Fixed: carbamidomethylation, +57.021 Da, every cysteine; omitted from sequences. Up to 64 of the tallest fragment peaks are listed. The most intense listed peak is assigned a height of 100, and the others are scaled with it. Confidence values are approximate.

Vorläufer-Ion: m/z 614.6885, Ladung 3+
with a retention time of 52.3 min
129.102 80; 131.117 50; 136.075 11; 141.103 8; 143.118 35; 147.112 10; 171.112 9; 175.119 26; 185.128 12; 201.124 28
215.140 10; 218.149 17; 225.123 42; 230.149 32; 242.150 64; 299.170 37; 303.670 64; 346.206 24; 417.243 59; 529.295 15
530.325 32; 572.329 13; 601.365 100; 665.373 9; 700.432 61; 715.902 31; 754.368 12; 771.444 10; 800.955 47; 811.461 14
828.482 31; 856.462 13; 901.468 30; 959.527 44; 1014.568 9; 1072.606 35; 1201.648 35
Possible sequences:
- IQGITKEIMQVALAQAK (0.99)
Modified residues: none
Chemical formula: C81H144N22O24S
Mass error: -0.4 ppm
Intensity explained: 79%
Cleavages seen: 15 of 16
Observed mass: 1841.044 Da
Residues whose order the peaks leave open: I1-Q2
Peak labels: 147.112 -> y1+ +K | 218.149 -> y2+ +A | 346.206 -> y3+ +Q | 417.243 -> y4+ +A | 530.325 -> y5+ +L | 601.365 -> y6+ +A | 700.432 -> y7+ +V | 828.482 -> y8+ +Q | 959.527 -> y9+ +M | 1072.606 -> y10+ +I | 1201.648 -> y11+ +E | 665.373 -> y12++ +K | 715.902 -> y13++ +T | 800.955 -> y15++ +GI | 242.150 -> b2+ +IQ | 299.170 -> b3+ +G | 1014.568 -> b9+ | 129.102 -> y1-H2O+ | 201.124 -> y2-NH3+ | 811.461 -> y8-NH3+ | 856.462 -> y16-NH3++ | 225.123 -> b2-NH3+ | 143.118 -> internal GI-CO | 171.112 -> internal GI | 185.128 -> internal AL | 215.140 -> internal IT | 230.149 -> internal TK

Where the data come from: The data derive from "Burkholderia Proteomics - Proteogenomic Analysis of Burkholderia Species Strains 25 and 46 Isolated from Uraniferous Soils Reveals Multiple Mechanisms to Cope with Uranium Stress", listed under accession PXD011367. The sample is from Burkholderia sp. H5.7(2011). Sample details: strain: SRS-46; genome: SAMN08567954; material: cells; treatment: uranyl nitrate; dose: 1000 µM uranium; time: 1 day; medium: 4 M medium with 0.04% yeast extract. Proteolysis: trypsin. The instrument in this experiment was Q Exactive.